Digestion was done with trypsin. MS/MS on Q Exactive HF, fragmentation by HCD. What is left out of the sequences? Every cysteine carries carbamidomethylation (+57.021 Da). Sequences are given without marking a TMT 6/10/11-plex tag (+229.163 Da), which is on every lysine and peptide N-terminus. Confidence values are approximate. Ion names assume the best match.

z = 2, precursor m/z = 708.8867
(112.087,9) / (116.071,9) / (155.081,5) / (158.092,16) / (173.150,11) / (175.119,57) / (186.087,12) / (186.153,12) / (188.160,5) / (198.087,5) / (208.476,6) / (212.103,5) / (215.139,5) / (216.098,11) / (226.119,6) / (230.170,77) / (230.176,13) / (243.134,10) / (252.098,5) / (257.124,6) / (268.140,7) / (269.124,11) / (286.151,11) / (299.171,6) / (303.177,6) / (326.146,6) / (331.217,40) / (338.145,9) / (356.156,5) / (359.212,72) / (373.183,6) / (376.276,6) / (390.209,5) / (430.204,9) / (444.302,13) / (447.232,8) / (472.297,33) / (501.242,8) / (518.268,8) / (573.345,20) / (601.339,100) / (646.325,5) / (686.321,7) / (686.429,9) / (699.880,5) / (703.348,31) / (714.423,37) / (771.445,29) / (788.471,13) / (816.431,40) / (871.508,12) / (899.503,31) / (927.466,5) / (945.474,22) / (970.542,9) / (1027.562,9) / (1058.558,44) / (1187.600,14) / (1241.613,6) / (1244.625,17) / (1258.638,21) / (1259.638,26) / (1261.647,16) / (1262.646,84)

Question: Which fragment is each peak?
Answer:
601.339 b3+
230.170 intact tag
359.212 b1+
175.119 y1+
1058.558 y10+
331.217 a1+
816.431 y8+
714.423 b4+
472.297 b2+
899.503 b6+
703.348 y7+
771.445 b5+
945.474 y9+
573.345 a3+
158.092 y1-NH3+
444.302 a2+
186.087 internal GQ
871.508 a6+
216.098 internal SQ
286.151 y2-NH3+
243.134 internal LE
1027.562 b8+
112.087 imm(R-NH3)
430.204 y4-NH3+
970.542 b7+
686.429 a4+
518.268 y5+
501.242 y5-NH3+
447.232 y4+
686.321 y7-NH3+
299.171 internal IGQ
303.177 y2+
373.183 y3-NH3+
257.124 internal GQA
390.209 y3+
198.087 internal SQ-H2O
699.880 precursor-H2O++
646.325 y6+
215.139 internal LE-CO
927.466 y9-H2O+

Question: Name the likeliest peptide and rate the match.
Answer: ELEIGQAGSQR - very high, 99%